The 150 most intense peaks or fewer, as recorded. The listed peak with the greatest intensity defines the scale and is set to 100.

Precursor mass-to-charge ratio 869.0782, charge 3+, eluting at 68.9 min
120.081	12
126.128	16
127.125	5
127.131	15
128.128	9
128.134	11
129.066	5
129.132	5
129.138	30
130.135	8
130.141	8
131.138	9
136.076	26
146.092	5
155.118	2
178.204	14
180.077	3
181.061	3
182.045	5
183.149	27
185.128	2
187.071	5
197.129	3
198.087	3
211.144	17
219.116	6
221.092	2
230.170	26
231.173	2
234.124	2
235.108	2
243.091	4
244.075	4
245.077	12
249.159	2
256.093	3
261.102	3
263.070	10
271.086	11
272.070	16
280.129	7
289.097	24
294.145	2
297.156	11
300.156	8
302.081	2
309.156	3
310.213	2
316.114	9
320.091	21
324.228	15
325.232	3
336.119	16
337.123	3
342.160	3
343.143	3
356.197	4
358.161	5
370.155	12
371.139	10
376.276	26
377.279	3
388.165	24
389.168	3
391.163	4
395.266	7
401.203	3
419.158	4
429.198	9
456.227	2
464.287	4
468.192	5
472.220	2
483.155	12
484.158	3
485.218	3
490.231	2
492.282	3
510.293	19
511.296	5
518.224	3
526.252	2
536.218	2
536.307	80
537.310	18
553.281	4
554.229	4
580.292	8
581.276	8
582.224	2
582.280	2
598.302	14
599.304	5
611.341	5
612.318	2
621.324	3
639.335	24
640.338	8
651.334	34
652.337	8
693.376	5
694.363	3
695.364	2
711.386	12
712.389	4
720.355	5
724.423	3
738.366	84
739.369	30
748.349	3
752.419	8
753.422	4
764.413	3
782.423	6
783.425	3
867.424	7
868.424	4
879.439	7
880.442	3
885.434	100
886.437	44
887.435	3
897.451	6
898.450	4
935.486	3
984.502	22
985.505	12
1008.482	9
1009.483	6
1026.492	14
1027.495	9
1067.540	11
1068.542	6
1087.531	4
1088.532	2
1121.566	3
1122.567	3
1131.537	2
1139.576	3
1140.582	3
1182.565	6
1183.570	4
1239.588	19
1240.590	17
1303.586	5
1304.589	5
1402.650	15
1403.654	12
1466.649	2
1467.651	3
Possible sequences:
- QC[Carbamidomethyl]VPILADEIYGDM[Oxidation]VFSDC[Carbamidomethyl]K[TMT6plex]	0.99
Calculated mass: 2604.2113 Da; Bonds covered: 17 of 19; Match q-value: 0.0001; Observed mass: 2604.213 Da
Peak annotations:
immonium F: 120.08
reporter ion: 126.13
reporter ion: 127.13
reporter ion: 127.13
reporter ion: 128.13
reporter ion: 128.13
reporter ion: 129.13
reporter ion: 129.14
reporter ion: 130.14
reporter ion: 130.14
reporter ion: 131.14
immonium Y: 136.08
internal PI-CO: 183.15
internal LA: 185.13
internal AD: 187.07
internal VP: 197.13
internal PI: 211.14
internal YG: 221.09
intact tag: 230.17
intact tag isotope: 231.17
internal FS: 235.11
internal DE: 245.08
a2+: 261.10
internal DM[Oxidation]: 263.07
b2-H2O+: 271.09
b2-NH3+: 272.07
b2+: 289.10
internal LAD: 300.16
internal VPI: 310.21
internal ADE: 316.11
internal GDM[Oxidation]: 320.09
internal PIL: 324.23
internal PIL isotope: 325.23
internal YGD: 336.12
internal YGD isotope: 337.12
internal DEI: 358.16
b3-H2O+: 370.16
b3-NH3+: 371.14
y1+: 376.28
y1+ isotope: 377.28
b3+: 388.17
b3+ isotope: 389.17
internal PILA: 395.27
internal GDM[Oxidation]V: 419.16
internal LADE: 429.20
b4-NH3+: 468.19
internal YGDM[Oxidation]: 483.16
internal YGDM[Oxidation] isotope: 484.16
b4+: 485.22
internal PILAD: 510.29
internal PILAD isotope: 511.30
y2+: 536.31
y2+ isotope: 537.31
b5-H2O+: 580.29
b5-NH3+: 581.28
b5-NH3+ isotope: 582.28
b5+: 598.30
b5+ isotope: 599.30
internal PILADE: 639.34
internal PILADE isotope: 640.34
y3+: 651.33
y3+ isotope: 652.34
b6-H2O+: 693.38
b6-NH3+: 694.36
b6-NH3+ isotope: 695.36
b6+: 711.39
b6+ isotope: 712.39
y4-H2O+: 720.36
y4+: 738.37
y4+ isotope: 739.37
b7-H2O+: 764.41
b7+: 782.42
b7+ isotope: 783.43
y5-H2O+: 867.42
y5-H2O+ isotope: 868.42
b8-H2O+: 879.44
b8-H2O+ isotope: 880.44
y5+: 885.43
y5+ isotope: 886.44
y5+ 2nd isotope: 887.44
b8+: 897.45
b8+ isotope: 898.45
y6+: 984.50
y6+ isotope: 985.51
b9-H2O+: 1008.48
b9-H2O+ isotope: 1009.48
b9+: 1026.49
b9+ isotope: 1027.50
y7-CH4SO+: 1067.54
y7-CH4SO+ isotope: 1068.54
b10-H2O+: 1121.57
b10-H2O+ isotope: 1122.57
y7+: 1131.54
b10+: 1139.58
b10+ isotope: 1140.58
y8-CH4SO+: 1182.57
y8-CH4SO+ isotope: 1183.57
y9-CH4SO+: 1239.59
y9-CH4SO+ isotope: 1240.59
y9+: 1303.59
y9+ isotope: 1304.59
y10-CH4SO+: 1402.65
y10-CH4SO+ isotope: 1403.65
y10+: 1466.65
y10+ isotope: 1467.65

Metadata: The sample comes from Mus musculus. Sample conditions: run type: fraction series; material: liver; genotype: Hlcs floxed; time: 24 h fasted; tmt mix: eGFP-injected control and iCre-injected Hlcs liver knockout; fraction: 19. Digested with trypsin. Fragmentation was carried out by HCD, with Orbitrap Fusion Lumos as the instrument.